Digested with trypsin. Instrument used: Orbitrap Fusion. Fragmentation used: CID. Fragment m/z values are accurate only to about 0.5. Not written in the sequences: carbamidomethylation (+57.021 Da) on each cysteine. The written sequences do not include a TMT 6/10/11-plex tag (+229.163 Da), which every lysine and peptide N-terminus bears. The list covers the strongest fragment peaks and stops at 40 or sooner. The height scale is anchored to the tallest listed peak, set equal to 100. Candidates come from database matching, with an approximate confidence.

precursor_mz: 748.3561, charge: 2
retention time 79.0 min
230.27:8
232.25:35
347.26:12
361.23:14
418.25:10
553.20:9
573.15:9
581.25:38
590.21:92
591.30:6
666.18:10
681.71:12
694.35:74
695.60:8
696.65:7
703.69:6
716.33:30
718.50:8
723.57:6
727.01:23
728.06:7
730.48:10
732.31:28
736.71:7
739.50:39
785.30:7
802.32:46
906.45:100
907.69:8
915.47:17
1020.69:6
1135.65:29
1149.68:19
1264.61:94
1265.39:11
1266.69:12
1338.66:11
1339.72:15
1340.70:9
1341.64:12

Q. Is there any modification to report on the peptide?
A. The answer is no.

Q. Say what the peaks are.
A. y2 (232.25) | y3 (347.26) | y5 (590.21) | y7 (802.32) | y8 (915.47) | y10 (1135.65) | b1 (361.23) | b2 (418.25) | b3 (581.25) | b4 (694.35) | b6 (906.45) | b7 (1020.69) | b8 (1149.68) | b9 (1264.61) | y7-NH3 (785.30) | a3 (553.20) | precursor-H2O²⁺ (739.50) | y5 iso1 (591.30)

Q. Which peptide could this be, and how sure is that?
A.
#1 MGYLPDNEDGR (firm, 99%)

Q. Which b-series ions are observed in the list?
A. b1, b2, b3, b4, b6, b7, b8 and b9.

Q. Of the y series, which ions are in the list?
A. y2, y3, y5, y7, y8 and y10.